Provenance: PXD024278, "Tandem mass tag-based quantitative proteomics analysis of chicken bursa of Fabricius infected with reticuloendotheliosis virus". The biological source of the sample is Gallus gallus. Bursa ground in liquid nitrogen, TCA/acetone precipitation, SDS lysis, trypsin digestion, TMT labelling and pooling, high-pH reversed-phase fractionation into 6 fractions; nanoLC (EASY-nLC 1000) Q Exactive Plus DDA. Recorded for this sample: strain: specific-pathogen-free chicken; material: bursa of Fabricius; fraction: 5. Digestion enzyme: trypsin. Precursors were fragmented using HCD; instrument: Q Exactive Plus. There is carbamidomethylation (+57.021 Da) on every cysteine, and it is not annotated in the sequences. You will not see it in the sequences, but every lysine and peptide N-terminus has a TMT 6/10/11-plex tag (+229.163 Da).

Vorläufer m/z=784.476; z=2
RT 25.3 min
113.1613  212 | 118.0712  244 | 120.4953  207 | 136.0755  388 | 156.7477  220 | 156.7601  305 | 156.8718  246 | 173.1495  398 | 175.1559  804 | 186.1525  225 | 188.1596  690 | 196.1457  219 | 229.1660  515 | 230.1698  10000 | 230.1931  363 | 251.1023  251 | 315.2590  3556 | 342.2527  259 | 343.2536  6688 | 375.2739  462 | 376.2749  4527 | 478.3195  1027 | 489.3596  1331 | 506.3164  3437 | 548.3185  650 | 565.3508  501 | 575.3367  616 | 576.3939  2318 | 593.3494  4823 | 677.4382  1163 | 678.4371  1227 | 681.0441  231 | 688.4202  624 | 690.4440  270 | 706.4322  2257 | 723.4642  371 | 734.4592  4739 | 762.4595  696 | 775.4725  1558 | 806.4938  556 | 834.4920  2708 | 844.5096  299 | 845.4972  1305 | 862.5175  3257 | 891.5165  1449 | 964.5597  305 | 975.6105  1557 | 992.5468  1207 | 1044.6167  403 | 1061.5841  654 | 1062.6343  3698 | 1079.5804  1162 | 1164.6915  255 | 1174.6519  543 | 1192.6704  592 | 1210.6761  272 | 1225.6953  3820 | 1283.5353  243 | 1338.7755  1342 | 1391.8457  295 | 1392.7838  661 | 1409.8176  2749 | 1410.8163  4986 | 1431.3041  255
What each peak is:
- 376.2749: y1
- 489.3596: y2
- 576.3939: y3
- 677.4382: y4
- 734.4592: y5
- 862.5175: y6
- 975.6105: y7
- 1062.6343: y8
- 1225.6953: y9
- 343.2536: b1
- 506.3164: b2
- 593.3494: b3
- 706.4322: b4
- 834.4920: b5
- 891.5165: b6
- 1192.6704: b9
- 844.5096: y6-H2O
- 845.4972: y6-NH3
- 1044.6167: y8-H2O
- 575.3367: b3-H2O
- 688.4202: b4-H2O
- 1061.5841: b8-H2O
- 315.2590: a1
- 478.3195: a2
- 565.3508: a3
- 678.4371: a4
- 806.4938: a5
- 775.4725: prec-H2O++
- 251.1023: int. YS
- 136.0755: imm. Y
- 230.1698: whole tag
Interpretation: LYSIQGTSLK [secure, 99%]
Formula: C66[13C]8H124N14[15N]2O20; Share of listed intensity explained: 77%; Bond coverage: 9 of 9; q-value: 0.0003; Protein: WD repeat-containing protein 1 (WDR1, O93277); Location: 473-482; Observed mass: 1566.937 Da; Residues whose order the peaks leave open: none